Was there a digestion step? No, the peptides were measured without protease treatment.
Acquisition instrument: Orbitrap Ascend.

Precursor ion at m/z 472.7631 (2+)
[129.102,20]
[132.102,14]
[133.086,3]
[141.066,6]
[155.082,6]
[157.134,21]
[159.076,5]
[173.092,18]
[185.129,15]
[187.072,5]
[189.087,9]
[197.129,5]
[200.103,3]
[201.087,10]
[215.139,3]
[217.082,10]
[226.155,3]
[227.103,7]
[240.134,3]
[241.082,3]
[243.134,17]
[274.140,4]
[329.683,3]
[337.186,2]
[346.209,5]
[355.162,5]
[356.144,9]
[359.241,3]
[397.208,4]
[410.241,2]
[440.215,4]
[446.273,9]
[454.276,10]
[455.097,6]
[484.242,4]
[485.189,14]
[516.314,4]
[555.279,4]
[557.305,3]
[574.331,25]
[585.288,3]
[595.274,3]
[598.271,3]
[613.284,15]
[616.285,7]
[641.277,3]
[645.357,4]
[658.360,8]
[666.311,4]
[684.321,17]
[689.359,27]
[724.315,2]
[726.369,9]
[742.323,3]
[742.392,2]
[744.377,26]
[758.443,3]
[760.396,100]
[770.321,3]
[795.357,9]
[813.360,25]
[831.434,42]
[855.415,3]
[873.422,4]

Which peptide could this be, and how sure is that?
{"LAADQSRAL": "confident, 99%"}

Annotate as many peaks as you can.
y1 +L 132.102; y3 +RA 359.241; y4 +S 446.273; y5 +Q 574.331; y6 +D 689.359; y7 +A 760.396; y8 +A 831.434; b2 +LA 185.129; b7 742.392; y5-NH3 557.305; a2 157.134; internal-AD-CO 159.076; internal-AD 187.072

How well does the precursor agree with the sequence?
+3.1 ppm, based on a calculated m/z of 472.7616.

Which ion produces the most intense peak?
Identity of m/z 760.396: y7 - the last 7 residues (ADQSRAL), charge 1+.

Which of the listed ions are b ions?
b2 and b7.

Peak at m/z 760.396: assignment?
The peak at m/z 760.396 is assigned to y7, which represents the last 7 residues (ADQSRAL), charge 1+.